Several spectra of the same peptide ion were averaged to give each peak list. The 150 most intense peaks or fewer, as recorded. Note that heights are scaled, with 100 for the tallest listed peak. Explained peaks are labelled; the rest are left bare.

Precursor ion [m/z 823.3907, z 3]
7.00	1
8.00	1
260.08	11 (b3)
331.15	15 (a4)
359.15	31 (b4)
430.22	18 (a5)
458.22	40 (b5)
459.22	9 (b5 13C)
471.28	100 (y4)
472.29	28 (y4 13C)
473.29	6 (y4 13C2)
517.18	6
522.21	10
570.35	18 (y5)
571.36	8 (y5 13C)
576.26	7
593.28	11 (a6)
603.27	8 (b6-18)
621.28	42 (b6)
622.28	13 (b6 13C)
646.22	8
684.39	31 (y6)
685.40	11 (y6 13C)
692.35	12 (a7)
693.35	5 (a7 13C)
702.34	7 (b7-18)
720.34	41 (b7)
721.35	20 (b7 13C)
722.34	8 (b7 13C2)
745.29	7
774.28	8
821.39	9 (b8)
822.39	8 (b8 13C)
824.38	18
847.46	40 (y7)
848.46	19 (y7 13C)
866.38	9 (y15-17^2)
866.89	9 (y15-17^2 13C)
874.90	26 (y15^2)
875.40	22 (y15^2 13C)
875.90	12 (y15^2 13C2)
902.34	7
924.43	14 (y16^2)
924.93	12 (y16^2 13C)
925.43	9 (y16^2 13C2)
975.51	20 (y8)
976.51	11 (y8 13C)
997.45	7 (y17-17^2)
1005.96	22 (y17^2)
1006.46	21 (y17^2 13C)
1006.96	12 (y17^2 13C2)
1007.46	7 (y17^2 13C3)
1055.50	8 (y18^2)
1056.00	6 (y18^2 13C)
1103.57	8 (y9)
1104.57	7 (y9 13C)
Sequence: GSDVVYVTDDGQEQQYNVPQVK
Est. probability: 0.99
Calculated mass: 2467.1503 Da
Bonds covered: 12 of 21

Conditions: Taxonomy: Zea mays. These are CID spectra.